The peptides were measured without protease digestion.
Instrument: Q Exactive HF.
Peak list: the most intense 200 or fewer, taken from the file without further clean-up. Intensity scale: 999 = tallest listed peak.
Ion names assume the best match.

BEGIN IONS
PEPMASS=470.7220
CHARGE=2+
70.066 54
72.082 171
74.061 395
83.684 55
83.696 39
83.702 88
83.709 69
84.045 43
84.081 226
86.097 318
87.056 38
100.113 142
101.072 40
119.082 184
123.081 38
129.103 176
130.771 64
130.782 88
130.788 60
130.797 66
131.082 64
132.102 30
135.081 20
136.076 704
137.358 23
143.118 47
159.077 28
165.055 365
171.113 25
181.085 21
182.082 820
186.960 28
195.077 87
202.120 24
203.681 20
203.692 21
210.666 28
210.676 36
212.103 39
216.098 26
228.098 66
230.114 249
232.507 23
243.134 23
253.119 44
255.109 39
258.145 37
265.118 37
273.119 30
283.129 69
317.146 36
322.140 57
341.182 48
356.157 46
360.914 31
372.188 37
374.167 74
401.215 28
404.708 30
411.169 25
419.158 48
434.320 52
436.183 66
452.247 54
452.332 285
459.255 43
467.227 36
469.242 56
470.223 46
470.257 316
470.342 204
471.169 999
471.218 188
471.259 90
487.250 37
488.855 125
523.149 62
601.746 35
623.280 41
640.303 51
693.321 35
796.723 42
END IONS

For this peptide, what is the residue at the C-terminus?
Y (tyrosine).

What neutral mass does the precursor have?
939.429 Da [(m/z − 1.00728) × 2].

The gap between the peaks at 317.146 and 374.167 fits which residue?
The interval measures 57.021 and matches glycine (G), residue mass 57.021.

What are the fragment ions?
| m/z | ion |
|---|---|
| 182.082 | y1+ +Y |
| 283.129 | y2+ +T |
| 230.114 | b2+ +TQ |
| 317.146 | b3+ +S |
| 374.167 | b4+ +G |
| 487.250 | b5+ +I |
| 265.118 | y2-H2O+ |
| 322.140 | y3-H2O+ |
| 436.183 | y4-H2O+ |
| 693.321 | y7-H2O+ |
| 212.103 | b2-H2O+ |
| 356.157 | b4-H2O+ |
| 640.303 | b7-H2O+ |
| 74.061 | a1+ |
| 202.120 | a2+ |
| 459.255 | a5+ |
| 131.082 | GT-CO internal |
| 143.118 | GI-CO internal |
| 159.077 | GT internal |
| 171.113 | GI internal |
| 216.098 | QS internal |
| 255.109 | QSG-H2O internal |
| 258.145 | SGI internal |
| 273.119 | QSG internal |
| 372.188 | SGIN internal |
| 84.045 | imm Q-NH3 |
| 86.097 | imm L/I |
| 87.056 | imm N |
| 101.072 | imm Q |
| 136.076 | imm Y |

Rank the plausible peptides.
TQSGINGTY [99%]

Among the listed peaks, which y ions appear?
y1 and y2.

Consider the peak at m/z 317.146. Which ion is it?
m/z 317.146, ion b3+, the first 3 residues (TQS), charge 1+.